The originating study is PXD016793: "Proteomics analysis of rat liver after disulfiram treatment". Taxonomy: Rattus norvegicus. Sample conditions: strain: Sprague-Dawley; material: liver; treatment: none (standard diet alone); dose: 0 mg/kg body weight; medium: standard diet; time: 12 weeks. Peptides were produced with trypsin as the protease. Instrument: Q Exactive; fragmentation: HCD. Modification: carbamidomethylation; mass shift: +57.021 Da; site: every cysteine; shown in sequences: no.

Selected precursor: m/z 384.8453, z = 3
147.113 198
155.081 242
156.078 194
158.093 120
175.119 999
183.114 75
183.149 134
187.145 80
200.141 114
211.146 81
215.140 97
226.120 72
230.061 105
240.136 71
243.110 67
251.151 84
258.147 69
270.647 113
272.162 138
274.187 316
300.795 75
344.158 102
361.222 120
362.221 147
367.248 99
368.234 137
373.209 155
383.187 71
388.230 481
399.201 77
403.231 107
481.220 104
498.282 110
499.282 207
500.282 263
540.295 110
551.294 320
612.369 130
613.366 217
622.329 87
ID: CNLGNLHTSH - fairly high, 85%
Modifications: only the fixed ones; Formula: C46H73N17O16S; Monoisotopic mass: 1151.5142 Da; Explained intensity: 8%; Cleavages seen: 5 of 9; Taxon: Rattus norvegicus; Precursor neutral mass: 1151.514 Da; Peptide ends: one end was not made by the enzyme
Identified fragments:
156.08 → y1
243.11 → y2
344.16 → y3
481.22 → y4
383.19 → y7++